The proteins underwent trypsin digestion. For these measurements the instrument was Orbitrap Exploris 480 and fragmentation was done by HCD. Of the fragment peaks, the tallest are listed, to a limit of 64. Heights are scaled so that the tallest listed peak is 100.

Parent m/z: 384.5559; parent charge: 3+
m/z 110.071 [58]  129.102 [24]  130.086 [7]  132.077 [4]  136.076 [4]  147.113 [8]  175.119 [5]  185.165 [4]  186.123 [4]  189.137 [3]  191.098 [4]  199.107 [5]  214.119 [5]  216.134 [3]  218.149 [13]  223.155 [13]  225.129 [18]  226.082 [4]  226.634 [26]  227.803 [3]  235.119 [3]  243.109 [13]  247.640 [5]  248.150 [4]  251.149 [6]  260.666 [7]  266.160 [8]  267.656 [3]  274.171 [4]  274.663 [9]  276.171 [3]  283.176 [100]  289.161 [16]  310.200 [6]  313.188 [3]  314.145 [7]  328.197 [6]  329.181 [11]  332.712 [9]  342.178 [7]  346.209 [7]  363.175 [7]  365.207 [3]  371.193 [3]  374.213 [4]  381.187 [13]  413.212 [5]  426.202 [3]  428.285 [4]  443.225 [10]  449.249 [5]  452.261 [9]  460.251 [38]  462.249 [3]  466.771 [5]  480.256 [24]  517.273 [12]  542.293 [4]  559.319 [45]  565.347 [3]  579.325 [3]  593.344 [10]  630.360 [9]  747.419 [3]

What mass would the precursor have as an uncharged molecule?
1150.646 Da, from (m/z − 1.00728) × 3.

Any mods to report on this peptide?
No modification to report.

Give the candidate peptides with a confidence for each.
- HKDVIVNQAK 99%

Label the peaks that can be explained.
147.113 is y1 | 218.149 is y2 | 346.209 is y3 | 460.251 is y4 | 559.319 is y5 | 266.160 is b2 | 381.187 is b3 | 191.098 is b3 2+ | 480.256 is b4 | 593.344 is b5 | 129.102 is y1-H2O | 130.086 is y1-NH3 | 328.197 is y3-H2O | 329.181 is y3-NH3 | 443.225 is y4-NH3 | 542.293 is y5-NH3 | 248.150 is b2-H2O | 363.175 is b3-H2O | 462.249 is b4-H2O | 452.261 is a4 | 565.347 is a5 | 186.123 is int VN-CO | 214.119 is int VN | 243.109 is int NQ | 314.145 is int NQA | 342.178 is int VNQ | 413.212 is int VNQA | 110.071 is immonium H

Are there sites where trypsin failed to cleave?
Uncut after K2; total 1.

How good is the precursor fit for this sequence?
theoretical_mz=384.5559; error=0.0 ppm.